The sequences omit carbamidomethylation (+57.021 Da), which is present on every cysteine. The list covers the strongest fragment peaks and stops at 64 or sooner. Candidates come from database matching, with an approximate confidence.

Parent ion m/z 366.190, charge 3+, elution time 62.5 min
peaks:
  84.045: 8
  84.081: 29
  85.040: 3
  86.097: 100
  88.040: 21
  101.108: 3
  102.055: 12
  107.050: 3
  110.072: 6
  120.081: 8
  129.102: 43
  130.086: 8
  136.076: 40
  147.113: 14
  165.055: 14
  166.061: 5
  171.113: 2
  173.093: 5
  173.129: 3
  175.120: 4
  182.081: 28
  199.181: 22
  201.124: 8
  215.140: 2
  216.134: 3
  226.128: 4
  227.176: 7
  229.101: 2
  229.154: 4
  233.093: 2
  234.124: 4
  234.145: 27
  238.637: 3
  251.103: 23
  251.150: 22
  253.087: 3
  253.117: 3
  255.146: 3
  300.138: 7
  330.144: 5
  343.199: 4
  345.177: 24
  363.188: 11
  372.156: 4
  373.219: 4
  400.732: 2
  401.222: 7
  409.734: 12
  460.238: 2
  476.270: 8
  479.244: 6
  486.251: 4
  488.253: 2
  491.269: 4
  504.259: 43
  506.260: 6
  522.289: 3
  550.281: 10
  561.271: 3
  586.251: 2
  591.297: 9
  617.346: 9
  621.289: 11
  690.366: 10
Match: DYKVDLESK
Probability: 0.99
Lower-ranked matches: -
Intensity explained: 63% | Species: Homo sapiens | Neutral mass: 1095.548 Da
Peak annotations: 147.113 -> y(1)+ | 234.145 -> y(2)+ | 363.188 -> y(3)+ | 476.270 -> y(4)+ | 238.637 -> y(4)++ | 591.297 -> y(5)+ | 690.366 -> y(6)+ | 409.734 -> y(7)++ | 491.269 -> y(8)++ | 506.260 -> b(4)+ | 621.289 -> b(5)+ | 129.102 -> y(1)-H2O+ | 130.086 -> y(1)-NH3+ | 216.134 -> y(2)-H2O+ | 345.177 -> y(3)-H2O+ | 173.093 -> y(3)-H2O++ | 400.732 -> y(7)-H2O++ | 401.222 -> y(7)-NH3++ | 488.253 -> b(4)-H2O+ | 88.040 -> a(1)+ | 251.103 -> a(2)+ | 343.199 -> int. KVD | 84.045 -> immonium E-H2O | 84.081 -> immonium K-NH3 | 86.097 -> immonium L/I | 101.108 -> immonium K | 102.055 -> immonium E | 136.076 -> immonium Y

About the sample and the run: The specimen is from Homo sapiens. Fragmentation = HCD.